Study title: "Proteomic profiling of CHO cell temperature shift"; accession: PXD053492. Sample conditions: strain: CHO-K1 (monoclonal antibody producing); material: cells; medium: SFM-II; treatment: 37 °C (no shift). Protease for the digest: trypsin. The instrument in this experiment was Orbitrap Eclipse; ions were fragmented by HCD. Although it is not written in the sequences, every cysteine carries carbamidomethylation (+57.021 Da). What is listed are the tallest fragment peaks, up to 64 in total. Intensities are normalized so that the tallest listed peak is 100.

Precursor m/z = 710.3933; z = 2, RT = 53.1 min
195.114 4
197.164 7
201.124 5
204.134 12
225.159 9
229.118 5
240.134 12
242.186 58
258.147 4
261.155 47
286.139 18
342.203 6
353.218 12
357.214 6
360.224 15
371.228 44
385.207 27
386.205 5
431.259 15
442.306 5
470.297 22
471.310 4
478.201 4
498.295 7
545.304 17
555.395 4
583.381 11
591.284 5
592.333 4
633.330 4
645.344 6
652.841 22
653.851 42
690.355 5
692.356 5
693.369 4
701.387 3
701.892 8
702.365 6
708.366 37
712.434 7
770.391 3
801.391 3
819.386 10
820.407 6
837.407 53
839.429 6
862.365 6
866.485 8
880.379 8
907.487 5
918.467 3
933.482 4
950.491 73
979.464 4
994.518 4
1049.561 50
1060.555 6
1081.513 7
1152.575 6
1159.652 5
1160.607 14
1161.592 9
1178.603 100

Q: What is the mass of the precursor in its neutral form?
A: 1418.772 Da, obtained as 2 × (m/z − 1.00728).

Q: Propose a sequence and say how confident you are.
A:
1. LKEVLEYNAVGGK (prob. 0.99)

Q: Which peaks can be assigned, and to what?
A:
1178.603,y11
950.491,y9
242.186,b2
837.407,y8
1049.561,y10
261.155,y3
371.228,b3
653.851,y12^2
708.366,y7
470.297,b4
545.304,y6
431.259,y5
360.224,y4
204.134,y2
240.134,int. KE-H2O
353.218,b3-H2O
583.381,b5
225.159,b2-NH3
357.214,int. KEV
342.203,int. EVL
645.344,y12-NH3^2
229.118,int. EV
201.124,int. EV-CO
258.147,int. KE
701.387,p-H2O^2